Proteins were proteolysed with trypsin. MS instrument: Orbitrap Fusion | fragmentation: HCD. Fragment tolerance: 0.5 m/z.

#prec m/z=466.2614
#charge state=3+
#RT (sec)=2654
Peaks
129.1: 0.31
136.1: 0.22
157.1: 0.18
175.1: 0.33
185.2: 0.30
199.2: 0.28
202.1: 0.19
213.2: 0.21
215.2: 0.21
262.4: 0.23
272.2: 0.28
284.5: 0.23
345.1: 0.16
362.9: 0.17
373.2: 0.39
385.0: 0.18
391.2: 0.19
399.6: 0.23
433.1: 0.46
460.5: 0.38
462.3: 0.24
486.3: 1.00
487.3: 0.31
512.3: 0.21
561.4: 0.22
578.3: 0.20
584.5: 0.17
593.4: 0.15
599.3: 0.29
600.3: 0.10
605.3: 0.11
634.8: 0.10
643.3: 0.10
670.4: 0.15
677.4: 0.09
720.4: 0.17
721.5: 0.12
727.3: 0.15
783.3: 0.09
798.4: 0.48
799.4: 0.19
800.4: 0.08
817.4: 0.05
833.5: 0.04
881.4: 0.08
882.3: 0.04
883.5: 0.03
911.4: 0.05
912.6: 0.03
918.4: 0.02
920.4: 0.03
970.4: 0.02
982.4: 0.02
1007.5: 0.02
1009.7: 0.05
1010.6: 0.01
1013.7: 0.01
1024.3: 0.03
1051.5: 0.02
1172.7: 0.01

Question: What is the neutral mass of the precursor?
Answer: Neutral mass: 1395.762 Da; formula: (m/z − 1.00728) × 3.

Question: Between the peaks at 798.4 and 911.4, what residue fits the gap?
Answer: They sit 113.0 apart, and that matches leucine or isoleucine (L/I) (residue mass 113.1).

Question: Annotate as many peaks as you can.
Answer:
ion	m/z
y1 +R	175.1
y2 +P	272.2
y3 +T	373.2
y4 +L	486.3
y10++	561.4
y11++ +F	634.8
b2 +GA	129.1
b5 +FHV	512.3
b7 +SQ	727.3
b8 +A	798.4
b9 +I	911.4
y1-H2O	157.1
b8++ or y7++	399.6
b6 or y5	599.3
y6 or y12++	670.4
precursor-H2O+++	460.5
y4 isotope	487.3
b8 isotope	799.4
b9 isotope	912.6

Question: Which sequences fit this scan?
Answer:
1. GAFHVSQAILTPR (99%)

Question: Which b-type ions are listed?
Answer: b2, b5, b7, b8 and b9.

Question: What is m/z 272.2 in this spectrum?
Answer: m/z 272.2 represents y2, namely the last 2 residues (PR), charge 1+.